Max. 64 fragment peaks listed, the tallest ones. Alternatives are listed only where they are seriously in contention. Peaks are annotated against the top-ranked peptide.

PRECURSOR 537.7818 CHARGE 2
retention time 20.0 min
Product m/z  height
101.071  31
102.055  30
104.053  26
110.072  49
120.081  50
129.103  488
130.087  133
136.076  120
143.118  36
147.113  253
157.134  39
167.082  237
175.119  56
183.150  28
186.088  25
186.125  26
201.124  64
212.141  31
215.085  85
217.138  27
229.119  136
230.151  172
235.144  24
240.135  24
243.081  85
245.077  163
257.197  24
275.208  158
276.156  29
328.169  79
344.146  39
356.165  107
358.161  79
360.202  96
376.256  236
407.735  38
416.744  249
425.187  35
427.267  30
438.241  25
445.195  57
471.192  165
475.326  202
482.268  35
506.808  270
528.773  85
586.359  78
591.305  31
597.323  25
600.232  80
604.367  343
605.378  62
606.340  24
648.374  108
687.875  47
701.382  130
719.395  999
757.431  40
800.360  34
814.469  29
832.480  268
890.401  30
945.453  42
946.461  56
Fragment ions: y1 +K (147.113), y2 +K (275.208), y3 +T (376.256), y4 +V (475.326), y5 +E (604.367), y6 +D (719.395), y6²⁺ (360.202), y7 +I (832.480), y7²⁺ (416.744), y8²⁺ +M (482.268), b2 +(pyro)-QM (243.081), b3 +I (356.165), b4 +D (471.192), b5 +E (600.232), y1-H2O (129.103), y1-NH3 (130.087), y2-H2O (257.197), y5-H2O (586.359), y6-H2O (701.382), y7-H2O (814.469), y7-H2O²⁺ (407.735), a2 (215.085), a3 (328.169), prec-H2O²⁺ (528.773), VT internal (201.124), TK-H2O internal (212.141), ID internal (229.119), TK internal (230.151), DE internal (245.077), DEV internal (344.146), IDE internal (358.161), DEVT internal (445.195), imm. Q (101.071), imm. E (102.055), imm. M (104.053)
Candidates, best first:
- (pyro)-QMIDEVTKK, 99%
Mods: cyclisation to pyroglutamate on the N-terminus
Monoisotopic mass: 1073.5427 Da
Precursor mass error: +5.9 ppm
Matched intensity: 76%
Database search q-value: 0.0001
Species: Methanococcus maripaludis
Order taken from the database: none

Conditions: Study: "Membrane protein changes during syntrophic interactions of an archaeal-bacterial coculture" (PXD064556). Organisms in this study: Nitratidesulfovibrio vulgaris str. Hildenborough and Methanococcus maripaludis S2. The sample: treatment: monoculture; material: whole cells; medium: CCMA medium, anaerobic, 37 °C; time: stationary phase. Digestion: trypsin. Mass spectrometer Orbitrap Exploris 480, fragmentation HCD.